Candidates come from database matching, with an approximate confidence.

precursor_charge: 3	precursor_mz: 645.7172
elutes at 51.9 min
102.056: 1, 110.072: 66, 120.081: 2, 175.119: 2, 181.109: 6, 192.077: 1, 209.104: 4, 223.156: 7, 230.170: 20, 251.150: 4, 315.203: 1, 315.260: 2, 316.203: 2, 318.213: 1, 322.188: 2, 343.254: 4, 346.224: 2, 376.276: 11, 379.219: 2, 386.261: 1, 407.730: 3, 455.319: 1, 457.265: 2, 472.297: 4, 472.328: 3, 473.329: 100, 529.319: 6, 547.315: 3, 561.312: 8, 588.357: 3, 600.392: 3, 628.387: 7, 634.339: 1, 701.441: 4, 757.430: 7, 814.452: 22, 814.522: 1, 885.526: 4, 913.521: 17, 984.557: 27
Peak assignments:
y2	473.329
immonium H	110.072
b8	984.557
b6	814.452
intact tag	230.170
b7	913.521
y1	376.276
b9 2+	561.312
b4	628.387
internal-HI-CO	223.156
b5	757.430
b3	529.319
internal-AH-CO	181.109
internal-AH	209.104
a7	885.526
internal-HI	251.150
b2	472.297
b1	343.254
y4	701.441
a4	600.392
y3	588.357
internal-AHI	322.188
a1	315.260
immonium E	102.056
y2-H2O	455.319
y5	814.522
Ranked matches:
1. [TMT6plex]-LEGVEGVAHIIDPK[TMT6plex] (99%)
Mods: a TMT 6/10/11-plex tag on the N-terminus and a TMT 6/10/11-plex tag on K14
Formula: C82[13C]8H149N19[15N]2O25
Calculated monoisotopic mass: 1934.1243 Da
Explained intensity: 93%
Protein: Cytoplasmic dynein 1 heavy chain 1 (Dync1h1, Q9JHU4)
Position in protein: 2242-2255
Organism: Mus musculus
Residues the ladder does not order: none

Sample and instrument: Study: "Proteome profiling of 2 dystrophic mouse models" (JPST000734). Taxon: Mus musculus. Sample details: strain: C57BL/6 background; material: tibialis anterior muscle; health: mixed: healthy and Duchenne muscular dystrophy models; time: 16 weeks of age; multiplexed genotypes: wild type, mdx, mdx52 (3 mice each); fraction: IEF fraction 55. Proteolysis: trypsin. The mass spectrometer used was Q Exactive, with HCD as the fragmentation method.